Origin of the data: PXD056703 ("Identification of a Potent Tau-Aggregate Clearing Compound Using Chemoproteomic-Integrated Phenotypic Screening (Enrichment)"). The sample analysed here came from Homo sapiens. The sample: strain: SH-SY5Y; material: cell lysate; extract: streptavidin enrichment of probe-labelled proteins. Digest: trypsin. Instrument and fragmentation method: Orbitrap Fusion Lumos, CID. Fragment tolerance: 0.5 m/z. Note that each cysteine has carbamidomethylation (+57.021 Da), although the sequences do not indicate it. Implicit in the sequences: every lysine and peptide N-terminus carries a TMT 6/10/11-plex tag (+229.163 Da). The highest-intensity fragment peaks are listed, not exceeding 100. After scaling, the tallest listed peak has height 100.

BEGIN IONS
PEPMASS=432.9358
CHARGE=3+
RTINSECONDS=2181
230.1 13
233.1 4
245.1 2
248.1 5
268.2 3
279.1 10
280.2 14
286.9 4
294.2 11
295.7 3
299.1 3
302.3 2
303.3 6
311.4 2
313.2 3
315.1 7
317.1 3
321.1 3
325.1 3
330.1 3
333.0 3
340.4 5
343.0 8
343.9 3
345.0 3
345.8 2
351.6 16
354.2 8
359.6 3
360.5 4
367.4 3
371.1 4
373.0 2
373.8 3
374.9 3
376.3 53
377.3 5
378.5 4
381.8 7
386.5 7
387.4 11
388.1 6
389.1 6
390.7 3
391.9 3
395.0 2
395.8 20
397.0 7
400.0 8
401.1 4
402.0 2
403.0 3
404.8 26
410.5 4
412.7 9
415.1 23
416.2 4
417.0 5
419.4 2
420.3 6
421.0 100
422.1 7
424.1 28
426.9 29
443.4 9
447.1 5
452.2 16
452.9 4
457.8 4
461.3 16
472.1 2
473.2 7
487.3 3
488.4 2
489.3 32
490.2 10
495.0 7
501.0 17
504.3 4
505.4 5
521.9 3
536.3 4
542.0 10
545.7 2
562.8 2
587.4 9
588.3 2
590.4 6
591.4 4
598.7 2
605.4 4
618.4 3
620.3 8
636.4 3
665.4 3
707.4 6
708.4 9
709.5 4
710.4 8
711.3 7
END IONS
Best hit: YLNSTLK
Estimated confidence: probable, 95%
Modifications: only the fixed ones | Formula: C54[13C]8H103N11[15N]2O16 | Monoisotopic mass: 1295.7855 Da | Matched intensity: 21% | Backbone bonds with an ion: 4 of 6 | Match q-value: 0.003 | Measured neutral mass: 1295.786 Da | Residues the ladder does not order: Y1-N3
Matched peaks:
354.2 b4 2+
376.3 y1
377.3 y1 iso1
404.8 b5 2+
461.3 b6 2+
489.3 y2
490.2 y2 iso1
590.4 y3
620.3 b3
707.4 b4